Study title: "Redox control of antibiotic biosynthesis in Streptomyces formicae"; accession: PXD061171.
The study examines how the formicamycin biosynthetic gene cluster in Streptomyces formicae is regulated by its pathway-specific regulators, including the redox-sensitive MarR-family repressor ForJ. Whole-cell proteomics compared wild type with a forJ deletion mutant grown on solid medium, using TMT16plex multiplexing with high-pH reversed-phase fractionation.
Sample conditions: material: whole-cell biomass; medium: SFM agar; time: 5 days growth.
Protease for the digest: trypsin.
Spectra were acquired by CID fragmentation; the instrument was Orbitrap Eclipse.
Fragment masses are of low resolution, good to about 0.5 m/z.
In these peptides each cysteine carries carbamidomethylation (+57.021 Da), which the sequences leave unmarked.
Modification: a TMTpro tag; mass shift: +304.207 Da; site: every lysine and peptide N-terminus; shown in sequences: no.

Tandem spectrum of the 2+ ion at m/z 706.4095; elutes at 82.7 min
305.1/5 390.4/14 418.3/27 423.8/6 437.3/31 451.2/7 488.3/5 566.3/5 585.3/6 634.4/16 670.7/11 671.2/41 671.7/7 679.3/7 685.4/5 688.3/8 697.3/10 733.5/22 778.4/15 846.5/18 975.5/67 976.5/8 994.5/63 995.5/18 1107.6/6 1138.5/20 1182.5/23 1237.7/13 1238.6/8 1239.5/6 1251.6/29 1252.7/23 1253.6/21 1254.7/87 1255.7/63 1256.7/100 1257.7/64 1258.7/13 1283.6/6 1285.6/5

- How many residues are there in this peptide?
  9 residues in total.

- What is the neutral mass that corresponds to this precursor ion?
  1410.804 Da. Working: subtract the proton mass 1.00728 from the m/z, then multiply by 2.

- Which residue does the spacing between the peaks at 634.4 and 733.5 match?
  Between the peaks lies a gap of 99.1, matching valine (V), for which the residue mass is 99.1.

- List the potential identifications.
  ISEVIEYVR [very strong]

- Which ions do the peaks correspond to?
  a1 (390.4) | b1 (418.3) | y3 (437.3) | y4 (566.3) | b3 (634.4) | y5 (679.3) | parent-18^2+ (697.3) | b4 (733.5) | y6 (778.4) | b5 (846.5) | b6 (975.5) | y8 (994.5) | y8 iso1 (995.5) | b7 (1138.5) | b8 (1237.7) | b8 iso1 (1238.6)

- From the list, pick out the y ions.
  y3, y4, y5, y6 and y8.